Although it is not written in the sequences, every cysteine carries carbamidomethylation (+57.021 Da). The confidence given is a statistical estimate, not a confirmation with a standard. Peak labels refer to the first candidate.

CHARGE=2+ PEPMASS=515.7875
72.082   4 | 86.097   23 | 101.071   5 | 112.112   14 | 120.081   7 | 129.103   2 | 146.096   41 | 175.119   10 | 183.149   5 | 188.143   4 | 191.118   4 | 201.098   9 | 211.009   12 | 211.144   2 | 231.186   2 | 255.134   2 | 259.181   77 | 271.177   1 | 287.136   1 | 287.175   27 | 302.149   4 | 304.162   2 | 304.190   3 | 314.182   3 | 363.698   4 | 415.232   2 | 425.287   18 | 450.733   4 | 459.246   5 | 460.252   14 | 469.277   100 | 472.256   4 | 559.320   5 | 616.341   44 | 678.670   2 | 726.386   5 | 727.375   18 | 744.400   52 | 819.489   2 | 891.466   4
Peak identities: y1 +R (175.119), y2 +E (304.162), y4 +GV (460.252), y5 +V (559.320), y6 +G (616.341), y7 +Q (744.400), y8 +F (891.466), b2 +[Delta:H(2)C(2)]-IF (287.175), b3 +Q (415.232), b4 +G (472.256), y2-NH3 (287.136), y7-H2O (726.386), y7-NH3 (727.375), y7-H2O++ (363.698), a1 (112.112), a2 (259.181), imm. V (72.082), imm. L/I (86.097), imm. Q (101.071), imm. F (120.081)
Proposed peptide: [Delta:H(2)C(2)]-IFQGVGVER [0.85]
Backbone bonds with an ion: 7 of 8 | Species: Synechocystis sp. | Neutral mass: 1029.560 Da | Residues whose order the peaks leave open: G6-V7

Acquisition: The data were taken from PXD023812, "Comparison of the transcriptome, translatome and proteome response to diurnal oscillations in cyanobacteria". Sample organism: Synechocystis sp. PCC 6803 substr. GT-I. Recorded for this sample: strain: PCC 6803 substrain GT-I; material: cells; medium: BG-11; setting: turbidostat photobioreactor, artificial day-night light regime, 7% CO2. The proteins were cleaved with trypsin. MS2 spectra: HCD, acquired on Q Exactive HF.